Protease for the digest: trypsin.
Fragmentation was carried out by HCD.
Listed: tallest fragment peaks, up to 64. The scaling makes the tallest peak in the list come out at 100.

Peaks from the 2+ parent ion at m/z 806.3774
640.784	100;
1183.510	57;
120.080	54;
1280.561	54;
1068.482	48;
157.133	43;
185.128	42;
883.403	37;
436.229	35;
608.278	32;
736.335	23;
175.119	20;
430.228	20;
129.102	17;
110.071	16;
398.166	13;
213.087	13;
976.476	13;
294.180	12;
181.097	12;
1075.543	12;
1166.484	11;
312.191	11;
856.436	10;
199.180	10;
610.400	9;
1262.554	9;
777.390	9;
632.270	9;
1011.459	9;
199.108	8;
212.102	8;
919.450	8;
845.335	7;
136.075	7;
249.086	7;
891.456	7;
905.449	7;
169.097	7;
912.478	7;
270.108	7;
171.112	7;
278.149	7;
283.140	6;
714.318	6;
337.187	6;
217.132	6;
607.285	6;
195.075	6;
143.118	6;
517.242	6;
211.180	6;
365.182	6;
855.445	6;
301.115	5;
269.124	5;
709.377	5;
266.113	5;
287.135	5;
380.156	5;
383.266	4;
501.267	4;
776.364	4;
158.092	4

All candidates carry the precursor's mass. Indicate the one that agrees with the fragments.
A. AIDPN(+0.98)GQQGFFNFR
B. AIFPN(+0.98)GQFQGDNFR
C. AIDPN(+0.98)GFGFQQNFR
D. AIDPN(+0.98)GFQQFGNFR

Select B (AIFPN(+0.98)GQFQGDNFR). Ion types: b and y; matched: 5 for A, 12 for B, 5 for C and 5 for D.

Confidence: very strong, 99%
Fragment assignments:
m/z 120.080: Imm-F
m/z 157.133: a_2+
m/z 158.092: y_1-NH3+
m/z 175.119: y_1+
m/z 185.128: b_2+
m/z 213.087: int PN(+0.98)
m/z 270.108: int PN(+0.98)G
m/z 301.115: int N(+0.98)GQ
m/z 398.166: int PN(+0.98)GQ
m/z 436.229: y_3+
m/z 608.278: y_5+
m/z 632.270: y_11-NH3++
m/z 640.784: y_11++
m/z 714.318: y_12++
m/z 736.335: y_6+
m/z 883.403: y_7+
m/z 1011.459: y_8+
m/z 1068.482: y_9+
m/z 1166.484: y_10-NH3+
m/z 1183.510: y_10+
m/z 1262.554: y_11-H2O+
m/z 1280.561: y_11+